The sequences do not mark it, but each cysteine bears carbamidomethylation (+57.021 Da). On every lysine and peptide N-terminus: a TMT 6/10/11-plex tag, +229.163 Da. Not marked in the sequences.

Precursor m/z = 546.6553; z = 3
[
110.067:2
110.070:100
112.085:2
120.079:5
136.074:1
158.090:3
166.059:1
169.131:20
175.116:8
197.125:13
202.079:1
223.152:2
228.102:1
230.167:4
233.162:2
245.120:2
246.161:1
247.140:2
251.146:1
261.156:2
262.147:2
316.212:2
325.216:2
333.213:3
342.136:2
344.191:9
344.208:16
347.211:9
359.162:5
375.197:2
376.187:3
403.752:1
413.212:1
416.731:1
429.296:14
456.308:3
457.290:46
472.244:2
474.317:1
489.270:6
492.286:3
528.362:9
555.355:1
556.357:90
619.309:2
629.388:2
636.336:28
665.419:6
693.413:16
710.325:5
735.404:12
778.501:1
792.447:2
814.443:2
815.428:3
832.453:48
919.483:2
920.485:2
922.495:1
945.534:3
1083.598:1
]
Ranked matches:
1. NIVHLPVFLNSR (99%)
Formula: C73[13C]4H125N20[15N]O18; Calculated mass: 1636.9616 Da; Error: -10.7 ppm; Backbone bonds with an ion: 11 of 11; Neutral mass: 1636.944 Da; Order taken from the database: none
Matched peaks: imm. H (110.07) | imm. R-NH3 (112.09) | imm. F (120.08) | y1-NH3 (158.09) | int PV-CO (169.13) | y1 (175.12) | int PV (197.13) | int NS (202.08) | int HL-CO (223.15) | cleaved tag (230.17) | int FL-CO (233.16) | y2-NH3 (245.12) | int VF (247.14) | int HL (251.15) | int FL (261.16) | y2 (262.15) | a1 (316.21) | int PVF (344.19) | b1 (344.21) | b4++ (347.21) | y3-NH3 (359.16) | int FLN (375.20) | y3 (376.19) | b5++ (403.75) | y7++ (416.73) | a2 (429.30) | b2 (457.29) | y4-NH3 (472.24) | y4 (489.27) | a3 (528.36) | b3 (556.36) | y5-NH3 (619.31) | y5 (636.34) | a4 (665.42) | b4 (693.41) | y6 (735.40) | y7-H2O (814.44) | y7-NH3 (815.43) | y7 (832.45) | y8 (945.53)

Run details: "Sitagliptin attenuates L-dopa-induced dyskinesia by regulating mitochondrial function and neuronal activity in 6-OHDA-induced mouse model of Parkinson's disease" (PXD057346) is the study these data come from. Organism(s): Mus musculus. Experimental condition: run type: fraction series; material: striatum; mixed conditions: vehicle + L-dopa and sitagliptin + L-dopa; fraction: fraction 07. The proteins had been digested by trypsin. The mass spectrometer used was Orbitrap Exploris 240, with HCD as the fragmentation method.